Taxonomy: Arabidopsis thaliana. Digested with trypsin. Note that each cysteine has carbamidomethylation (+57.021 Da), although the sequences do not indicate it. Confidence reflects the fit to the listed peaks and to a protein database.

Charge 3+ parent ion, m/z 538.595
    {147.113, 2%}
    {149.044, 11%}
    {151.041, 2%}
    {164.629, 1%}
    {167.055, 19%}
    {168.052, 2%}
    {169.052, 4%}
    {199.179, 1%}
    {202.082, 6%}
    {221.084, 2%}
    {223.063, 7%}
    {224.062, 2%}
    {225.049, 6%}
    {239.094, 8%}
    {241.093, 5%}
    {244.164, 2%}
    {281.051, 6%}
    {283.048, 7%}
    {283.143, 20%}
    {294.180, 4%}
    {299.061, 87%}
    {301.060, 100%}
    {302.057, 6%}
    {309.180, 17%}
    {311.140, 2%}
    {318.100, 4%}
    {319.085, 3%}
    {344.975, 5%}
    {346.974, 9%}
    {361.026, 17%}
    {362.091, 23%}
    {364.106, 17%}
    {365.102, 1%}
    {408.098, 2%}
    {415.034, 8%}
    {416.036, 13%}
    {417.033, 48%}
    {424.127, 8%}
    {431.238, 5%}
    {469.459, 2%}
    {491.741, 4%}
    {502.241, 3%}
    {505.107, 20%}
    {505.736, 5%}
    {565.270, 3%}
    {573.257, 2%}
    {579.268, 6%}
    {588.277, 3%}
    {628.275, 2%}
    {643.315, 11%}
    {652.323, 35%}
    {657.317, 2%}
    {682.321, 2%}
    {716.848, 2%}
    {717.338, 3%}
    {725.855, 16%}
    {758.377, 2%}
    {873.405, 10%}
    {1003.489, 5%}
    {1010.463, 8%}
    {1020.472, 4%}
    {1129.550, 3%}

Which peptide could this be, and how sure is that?
YFSNVSVRDDHFK (high, 99%)

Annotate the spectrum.
147.113	y1
283.143	a2
294.180	y2
311.140	b2
431.238	y3
502.241	y8^2
643.315	y11-H2O^2
652.323	y11^2
716.848	y12-H2O^2
717.338	y12-NH3^2
725.855	y12^2
1003.489	y8

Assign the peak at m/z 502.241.
The peak at m/z 502.241 comes from y8^2, that is, the last 8 residues (SVRDDHFK), charge 2+.

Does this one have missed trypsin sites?
Total missed: 1 (after R8).

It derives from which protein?
Expressed protein (At2g36930, Q9SJL4), residues 66 to 78.